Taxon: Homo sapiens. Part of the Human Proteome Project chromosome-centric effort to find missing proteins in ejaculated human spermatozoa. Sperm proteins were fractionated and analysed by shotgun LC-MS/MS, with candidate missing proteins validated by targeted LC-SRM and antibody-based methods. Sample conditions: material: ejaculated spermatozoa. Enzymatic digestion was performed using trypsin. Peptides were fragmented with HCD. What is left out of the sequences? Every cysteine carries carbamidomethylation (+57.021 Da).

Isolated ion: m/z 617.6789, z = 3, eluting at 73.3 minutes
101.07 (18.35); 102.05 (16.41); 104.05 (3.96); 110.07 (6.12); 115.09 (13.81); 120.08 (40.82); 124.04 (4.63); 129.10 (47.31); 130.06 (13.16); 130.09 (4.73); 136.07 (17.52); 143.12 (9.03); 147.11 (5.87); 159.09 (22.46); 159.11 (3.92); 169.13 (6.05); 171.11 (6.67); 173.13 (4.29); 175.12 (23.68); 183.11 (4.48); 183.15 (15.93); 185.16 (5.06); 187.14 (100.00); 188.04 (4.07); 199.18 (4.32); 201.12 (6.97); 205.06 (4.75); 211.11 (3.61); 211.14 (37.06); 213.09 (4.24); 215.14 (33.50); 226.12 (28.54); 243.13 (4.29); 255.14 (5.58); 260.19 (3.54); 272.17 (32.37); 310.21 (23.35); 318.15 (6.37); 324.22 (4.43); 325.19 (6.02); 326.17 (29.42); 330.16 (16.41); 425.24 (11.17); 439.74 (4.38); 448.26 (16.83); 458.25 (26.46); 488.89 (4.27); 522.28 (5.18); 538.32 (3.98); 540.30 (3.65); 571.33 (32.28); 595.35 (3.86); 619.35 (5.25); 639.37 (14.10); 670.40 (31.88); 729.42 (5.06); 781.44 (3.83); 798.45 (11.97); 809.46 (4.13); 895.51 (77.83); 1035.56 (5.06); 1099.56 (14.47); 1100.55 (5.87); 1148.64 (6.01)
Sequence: TLDPLVIGM(+15.99)PQVLWPR
Posterior probability: 99%
Modifications: oxidation on M9
Elemental formula: C86H139N21O22S
Monoisotopic mass: 1850.0124 Da
Precursor mass error: +1.3 ppm
Bonds covered: 13 of 15
Protein match: Maestro heat-like repeat-containing protein family member 2B (MROH2B, Q7Z745)
Position in protein: 438-453
Species: Homo sapiens
Assignments:
101.07 immonium Q
104.05 immonium M
143.12 int. IG-28
159.09 immonium W
171.11 int. IG
175.12 y1
183.15 int. PL-28
187.14 a2
205.06 int. GM(+15.99)
211.14 int. PL
213.09 int. DP
215.14 b2
226.12 int. PQ
255.14 y2-17
272.17 y2
310.21 int. PLV
318.15 int. IGM(+15.99)
325.19 int. PQV
326.17 int. LDP
330.16 b3
425.24 int. DPLV
439.74 y7-17^2+
448.26 y7^2+
458.25 y3
522.28 b5-18
540.30 b5
571.33 y4
639.37 b6
670.40 y5
781.44 y6-17
798.45 y6
809.46 b8
895.51 y7
1035.56 b10-18
1099.56 y9